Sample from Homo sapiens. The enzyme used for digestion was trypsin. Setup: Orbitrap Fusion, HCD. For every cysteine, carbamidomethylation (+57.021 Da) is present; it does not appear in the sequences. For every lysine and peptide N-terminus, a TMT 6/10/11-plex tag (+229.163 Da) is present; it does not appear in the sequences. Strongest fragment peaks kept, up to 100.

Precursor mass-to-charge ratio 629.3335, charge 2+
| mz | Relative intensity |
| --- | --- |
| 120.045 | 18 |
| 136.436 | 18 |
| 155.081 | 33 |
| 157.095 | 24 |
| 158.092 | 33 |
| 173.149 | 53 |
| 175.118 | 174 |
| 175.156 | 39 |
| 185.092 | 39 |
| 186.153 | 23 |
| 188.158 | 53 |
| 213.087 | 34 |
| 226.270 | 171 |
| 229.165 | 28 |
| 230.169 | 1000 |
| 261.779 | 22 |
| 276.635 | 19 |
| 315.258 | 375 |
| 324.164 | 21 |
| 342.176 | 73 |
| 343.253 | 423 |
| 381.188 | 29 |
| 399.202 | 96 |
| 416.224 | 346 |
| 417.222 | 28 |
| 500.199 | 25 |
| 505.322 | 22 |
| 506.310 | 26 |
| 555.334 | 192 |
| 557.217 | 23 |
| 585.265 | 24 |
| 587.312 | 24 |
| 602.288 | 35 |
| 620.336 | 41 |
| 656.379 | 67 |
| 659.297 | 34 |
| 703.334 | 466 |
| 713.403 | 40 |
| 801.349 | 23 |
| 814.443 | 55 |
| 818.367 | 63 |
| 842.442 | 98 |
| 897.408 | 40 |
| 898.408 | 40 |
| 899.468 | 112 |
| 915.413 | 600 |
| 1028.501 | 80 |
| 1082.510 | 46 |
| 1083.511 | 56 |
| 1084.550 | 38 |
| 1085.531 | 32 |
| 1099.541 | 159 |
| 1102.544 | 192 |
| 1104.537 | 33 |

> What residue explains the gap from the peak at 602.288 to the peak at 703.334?
The separation is 101.046, consistent with threonine (T) at residue mass 101.048.

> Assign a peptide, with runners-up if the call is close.
LPDTGEGPSR
Match probability: 0.99

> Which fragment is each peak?
175.118: y1, 416.224: y4, 602.288: y6, 703.334: y7, 818.367: y8, 915.413: y9, 343.253: b1, 555.334: b3, 656.379: b4, 713.403: b5, 842.442: b6, 899.468: b7, 158.092: y1-17, 342.176: y3-17, 399.202: y4-17, 585.265: y6-17, 897.408: y9-18, 315.258: a1, 620.336: precursor-18^2, 155.081: internal GP, 157.095: internal PS-28, 185.092: internal PS, 213.087: internal PD, 500.199: internal PDTGE, 557.217: internal PDTGEG, 230.169: intact tag, 898.408: y9-18 13C

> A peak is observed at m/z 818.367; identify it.
m/z 818.367 is due to y8, that is, the last 8 residues (DTGEGPSR), charge 1+.

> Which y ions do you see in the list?
y1, y4, y6, y7, y8 and y9.